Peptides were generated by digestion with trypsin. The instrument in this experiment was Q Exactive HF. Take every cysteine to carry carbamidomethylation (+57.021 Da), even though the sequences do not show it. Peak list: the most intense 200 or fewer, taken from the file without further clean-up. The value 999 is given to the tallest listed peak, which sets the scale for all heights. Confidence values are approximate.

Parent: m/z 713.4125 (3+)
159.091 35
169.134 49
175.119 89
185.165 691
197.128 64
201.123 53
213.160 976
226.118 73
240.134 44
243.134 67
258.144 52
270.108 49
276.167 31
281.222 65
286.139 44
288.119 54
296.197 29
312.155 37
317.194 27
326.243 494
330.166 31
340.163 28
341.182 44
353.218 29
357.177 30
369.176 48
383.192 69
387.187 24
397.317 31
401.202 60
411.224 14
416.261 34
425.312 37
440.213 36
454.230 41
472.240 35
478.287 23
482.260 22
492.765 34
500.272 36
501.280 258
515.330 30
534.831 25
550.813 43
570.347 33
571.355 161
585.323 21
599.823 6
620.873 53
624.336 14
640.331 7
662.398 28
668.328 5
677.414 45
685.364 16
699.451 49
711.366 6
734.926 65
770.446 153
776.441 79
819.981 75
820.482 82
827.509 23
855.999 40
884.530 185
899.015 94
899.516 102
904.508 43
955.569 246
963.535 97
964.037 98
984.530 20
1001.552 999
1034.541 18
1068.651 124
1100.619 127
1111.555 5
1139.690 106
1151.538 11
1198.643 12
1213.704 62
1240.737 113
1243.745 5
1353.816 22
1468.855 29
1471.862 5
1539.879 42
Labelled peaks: 175.119 y1 +R, 317.194 y3 +AA, 416.261 y4 +V, 515.330 y5 +V, 662.398 y6 +F, 776.441 y7 +N, 904.508 y8 +Q, 1001.552 y9 +P, 501.280 y9²⁺, 1100.619 y10 +V, 550.813 y10²⁺, 1213.704 y11 +I, 243.134 b2 +EL, 984.530 y9-NH3, 492.765 y9-NH3²⁺, 326.243 int. VLI, 340.163 int. PQN, 425.312 int. VLIV, 685.364 int. PQNFVV
Proposed sequence: ELQEGRVLIVPQNFVVAAR (0.99)
Chemical formula: C96H160N28O27
Calculated monoisotopic mass: 2137.2008 Da
Bonds covered: 11 of 18
Measured neutral mass: 2137.216 Da
Cleavage: one end was not made by the enzyme